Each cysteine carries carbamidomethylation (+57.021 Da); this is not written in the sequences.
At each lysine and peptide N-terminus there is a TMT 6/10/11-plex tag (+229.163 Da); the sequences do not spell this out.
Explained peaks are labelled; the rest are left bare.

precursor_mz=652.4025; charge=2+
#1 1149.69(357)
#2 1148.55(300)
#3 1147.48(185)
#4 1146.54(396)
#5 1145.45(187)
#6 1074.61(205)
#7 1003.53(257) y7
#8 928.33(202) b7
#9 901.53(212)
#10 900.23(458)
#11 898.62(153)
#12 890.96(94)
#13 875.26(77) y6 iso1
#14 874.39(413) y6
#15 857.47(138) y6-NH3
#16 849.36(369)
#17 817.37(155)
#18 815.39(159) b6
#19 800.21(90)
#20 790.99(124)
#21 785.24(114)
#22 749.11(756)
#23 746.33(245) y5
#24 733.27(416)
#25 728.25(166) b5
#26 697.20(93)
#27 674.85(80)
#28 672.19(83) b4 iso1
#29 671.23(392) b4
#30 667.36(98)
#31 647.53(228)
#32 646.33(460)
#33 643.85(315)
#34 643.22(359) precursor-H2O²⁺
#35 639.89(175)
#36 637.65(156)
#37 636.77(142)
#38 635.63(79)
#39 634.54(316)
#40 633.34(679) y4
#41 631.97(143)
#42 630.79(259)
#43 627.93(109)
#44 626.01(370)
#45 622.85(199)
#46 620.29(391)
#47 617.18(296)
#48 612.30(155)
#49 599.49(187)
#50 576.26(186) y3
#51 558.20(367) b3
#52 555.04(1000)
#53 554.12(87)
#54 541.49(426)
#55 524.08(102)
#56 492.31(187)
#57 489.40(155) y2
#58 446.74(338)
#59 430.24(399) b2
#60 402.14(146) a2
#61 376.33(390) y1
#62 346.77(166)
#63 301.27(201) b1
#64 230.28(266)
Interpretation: AEQLGSLK, probability 99%
Calculated mass: 1302.7913 Da
Precursor mass error: -0.7 ppm
From protein: Nuclear pore complex protein Nup133 (Nup133, Q8R0G9)
Location: 1127-1134
Species: Mus musculus
Residues the ladder does not order: none

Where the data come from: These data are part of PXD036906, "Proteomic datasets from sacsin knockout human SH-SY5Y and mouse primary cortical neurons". Origin (species): Mus musculus. Cleaved with trypsin. MS2 fragmentation method: CID. Expect fragment mass errors of up to 0.5 m/z.